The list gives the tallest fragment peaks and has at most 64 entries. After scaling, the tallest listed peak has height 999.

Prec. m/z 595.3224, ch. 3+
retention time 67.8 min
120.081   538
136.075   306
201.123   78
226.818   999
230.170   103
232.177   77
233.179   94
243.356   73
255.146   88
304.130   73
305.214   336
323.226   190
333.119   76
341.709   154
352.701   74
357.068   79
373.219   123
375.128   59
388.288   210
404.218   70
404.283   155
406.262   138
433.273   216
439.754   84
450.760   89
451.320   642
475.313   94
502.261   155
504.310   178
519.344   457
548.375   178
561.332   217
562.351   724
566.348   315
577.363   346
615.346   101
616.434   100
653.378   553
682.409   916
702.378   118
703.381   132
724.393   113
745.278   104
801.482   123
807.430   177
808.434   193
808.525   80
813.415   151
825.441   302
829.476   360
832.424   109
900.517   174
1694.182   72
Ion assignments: imm F (120.081), imm Y (136.075), cleaved tag (305.214), b1 (406.262), y1 (451.320), b2 (519.344), y2 (566.348), y3 (653.378), b3 (682.409), a4 (801.482), y4 (813.415), b4 (829.476), b5 (900.517)
Candidates, best first:
  [TMTpro]-TLYFAAC[Carbamidomethyl]SDK[TMTpro] [99%]
Modifications: a TMTpro tag on the N-terminus, carbamidomethylation on C7 and a TMTpro tag on K10; Formula: C68[13C]14H128N14[15N]4O23S; Calculated monoisotopic mass: 1782.9472 Da; Matched intensity: 43%; Bond coverage: 9 of 9; Source protein: Uncharacterized protein (Bd0487, Q6MQH9); Residues the ladder does not order: none

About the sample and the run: The sample was obtained from Bdellovibrio bacteriovorus HD100. Recorded for this sample: strain: HD100 and K-12 MG1655; material: cell pellet; genotype: wild type; medium: Ca/HEPES buffer. For digestion, trypsin was used. The mass spectrometer was Orbitrap Fusion Lumos.